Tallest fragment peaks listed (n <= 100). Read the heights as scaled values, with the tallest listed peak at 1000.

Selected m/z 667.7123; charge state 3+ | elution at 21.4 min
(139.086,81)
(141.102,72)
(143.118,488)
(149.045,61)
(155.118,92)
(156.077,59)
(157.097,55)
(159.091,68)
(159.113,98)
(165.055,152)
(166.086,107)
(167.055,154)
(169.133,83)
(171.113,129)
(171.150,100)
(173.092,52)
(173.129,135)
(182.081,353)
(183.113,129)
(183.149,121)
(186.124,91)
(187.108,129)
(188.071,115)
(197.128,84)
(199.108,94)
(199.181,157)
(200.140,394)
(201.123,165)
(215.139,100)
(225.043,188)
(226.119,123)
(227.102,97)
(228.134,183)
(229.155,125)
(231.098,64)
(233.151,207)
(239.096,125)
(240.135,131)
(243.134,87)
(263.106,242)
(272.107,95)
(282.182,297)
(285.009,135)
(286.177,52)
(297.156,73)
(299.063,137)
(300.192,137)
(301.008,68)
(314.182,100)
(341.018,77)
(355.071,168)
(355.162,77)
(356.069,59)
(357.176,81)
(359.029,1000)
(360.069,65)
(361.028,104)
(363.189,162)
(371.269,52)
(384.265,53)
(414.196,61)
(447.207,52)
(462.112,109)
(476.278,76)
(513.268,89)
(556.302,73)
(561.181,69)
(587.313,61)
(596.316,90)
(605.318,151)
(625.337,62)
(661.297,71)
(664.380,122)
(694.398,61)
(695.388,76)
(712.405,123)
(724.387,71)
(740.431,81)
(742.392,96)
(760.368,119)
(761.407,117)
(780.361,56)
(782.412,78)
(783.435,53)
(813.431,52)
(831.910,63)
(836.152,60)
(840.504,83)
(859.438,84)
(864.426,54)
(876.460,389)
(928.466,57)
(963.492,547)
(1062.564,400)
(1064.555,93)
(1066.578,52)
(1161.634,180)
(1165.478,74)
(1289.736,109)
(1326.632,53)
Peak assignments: {"182.08": "y1", "183.11": "b2-NH3", "200.14": "b2", "286.18": "VVS internal", "297.16": "b3-NH3", "314.18": "b3", "357.18": "NLE internal", "384.27": "GVKV internal", "556.30": "b5", "596.32": "PDRLN internal", "664.38": "y5", "694.40": "b7-H2O", "695.39": "PDRLNV internal", "712.41": "b7", "761.41": "y6-H2O", "840.50": "b8", "859.44": "y7-NH3", "876.46": "y7", "963.49": "y8", "1062.56": "y9", "1161.63": "y10", "1289.74": "y11"}
Candidate sequences:
#1 AKNLEGVKVVSPDRLNVY, 99%
Modifications: none
Monoisotopic mass: 2000.1055 Da
Precursor mass error: +4.8 ppm
Bond coverage: 10 of 17
From protein: Large ribosomal subunit protein uL4 (rplD, A0A0K2G9L7)
Residues: 167-184
Observed mass: 2000.115 Da
Peptide ends: one end was not made by the enzyme

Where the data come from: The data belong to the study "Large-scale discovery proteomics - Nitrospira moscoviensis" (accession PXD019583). Species of origin: Nitrospira moscoviensis. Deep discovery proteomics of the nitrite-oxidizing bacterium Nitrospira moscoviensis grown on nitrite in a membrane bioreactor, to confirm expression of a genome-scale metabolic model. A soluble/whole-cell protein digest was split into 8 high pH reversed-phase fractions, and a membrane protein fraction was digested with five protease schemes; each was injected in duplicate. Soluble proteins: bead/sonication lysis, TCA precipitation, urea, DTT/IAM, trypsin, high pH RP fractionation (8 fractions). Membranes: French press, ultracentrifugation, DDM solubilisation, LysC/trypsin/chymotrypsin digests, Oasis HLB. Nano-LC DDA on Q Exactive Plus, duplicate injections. Recorded for this sample: strain: M-1; genome: NZ_CP011801.1; material: cells; medium: NOB mineral salts medium with nitrite; setting: membrane bioreactor, steady state; extract: membrane protein fraction (DDM solubilised). Proteins were subjected to digestion with chymotrypsin.